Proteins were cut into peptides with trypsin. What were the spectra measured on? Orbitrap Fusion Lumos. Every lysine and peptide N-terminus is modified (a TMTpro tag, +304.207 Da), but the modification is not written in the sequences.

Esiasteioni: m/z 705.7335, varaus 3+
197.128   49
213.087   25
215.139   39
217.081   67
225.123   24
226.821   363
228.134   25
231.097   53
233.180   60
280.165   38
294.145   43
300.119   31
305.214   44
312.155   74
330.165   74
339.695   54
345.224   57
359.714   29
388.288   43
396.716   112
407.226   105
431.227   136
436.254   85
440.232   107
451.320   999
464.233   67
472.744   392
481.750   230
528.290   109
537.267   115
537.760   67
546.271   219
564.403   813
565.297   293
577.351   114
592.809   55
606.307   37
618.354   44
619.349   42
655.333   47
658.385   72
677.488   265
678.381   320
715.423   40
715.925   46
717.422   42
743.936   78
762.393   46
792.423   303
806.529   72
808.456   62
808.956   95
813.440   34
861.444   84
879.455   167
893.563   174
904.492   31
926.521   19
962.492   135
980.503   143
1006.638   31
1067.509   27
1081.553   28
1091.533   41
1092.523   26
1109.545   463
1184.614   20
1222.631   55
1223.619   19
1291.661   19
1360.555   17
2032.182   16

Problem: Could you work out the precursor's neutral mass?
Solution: The value is 2114.179 Da, the product of (m/z − 1.00728) and 3.

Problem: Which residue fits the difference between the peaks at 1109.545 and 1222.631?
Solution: Gap 113.086: leucine or isoleucine (L/I), residue mass 113.084.

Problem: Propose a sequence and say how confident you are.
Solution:
  MQ(deam)LNSTEISELIK, probability 99%

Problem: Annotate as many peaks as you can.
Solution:
* 451.32 = y(1)
* 564.40 = y(2)
* 1109.55 = b(7)
* 678.38 = b(3)
* 792.42 = b(4)
* 565.30 = b(2)
* 677.49 = y(3)
* 893.56 = y(5)
* 879.46 = b(5)
* 980.50 = b(6)
* 962.49 = b(6)-H2O
* 436.25 = b(1)
* 861.44 = b(5)-H2O
* 312.16 = internal EIS-H2O
* 330.17 = internal EIS
* 806.53 = y(4)
* 217.08 = internal SE
* 1222.63 = b(8)
* 231.10 = internal TE
* 305.21 = cleaved tag
* 1091.53 = b(7)-H2O
* 1006.64 = y(6)
* 1081.55 = a(7)
* 1092.52 = b(7)-NH3
* 213.09 = internal TE-H2O
* 228.13 = internal LN
* 1291.66 = b(9)-H2O